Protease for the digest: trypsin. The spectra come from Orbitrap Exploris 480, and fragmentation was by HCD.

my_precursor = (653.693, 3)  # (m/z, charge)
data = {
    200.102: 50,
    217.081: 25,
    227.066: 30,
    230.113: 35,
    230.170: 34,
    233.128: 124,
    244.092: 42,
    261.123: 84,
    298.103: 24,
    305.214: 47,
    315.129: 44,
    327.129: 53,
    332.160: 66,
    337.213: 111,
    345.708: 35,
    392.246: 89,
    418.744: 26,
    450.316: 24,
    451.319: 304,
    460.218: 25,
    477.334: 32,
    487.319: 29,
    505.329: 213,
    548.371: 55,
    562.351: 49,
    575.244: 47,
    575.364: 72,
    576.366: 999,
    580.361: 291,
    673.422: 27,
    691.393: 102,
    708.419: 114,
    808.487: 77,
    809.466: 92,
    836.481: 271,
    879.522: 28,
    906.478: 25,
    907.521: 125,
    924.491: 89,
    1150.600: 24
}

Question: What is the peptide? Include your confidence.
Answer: (tmtpro)-SLAPYAQDTQEK(tmtpro) (0.99)

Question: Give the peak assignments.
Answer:
451.32	y1
580.36	y2
708.42	y3
809.47	y4
924.49	y5
392.25	b1
505.33	b2
576.37	b3
673.42	b4
836.48	b5
907.52	b6
1150.60	b8
562.35	y2-H2O
691.39	y3-NH3
345.71	y3-H2O++
906.48	y5-H2O
487.32	b2-H2O
477.33	a2
548.37	a3
808.49	a5
879.52	a6
200.10	int AQ
217.08	int DT
230.11	int TQ
233.13	int PY-CO
244.09	int QD
261.12	int PY
315.13	int AQD
332.16	int APY
460.22	int PYAQ
575.24	int PYAQD
305.21	whole tag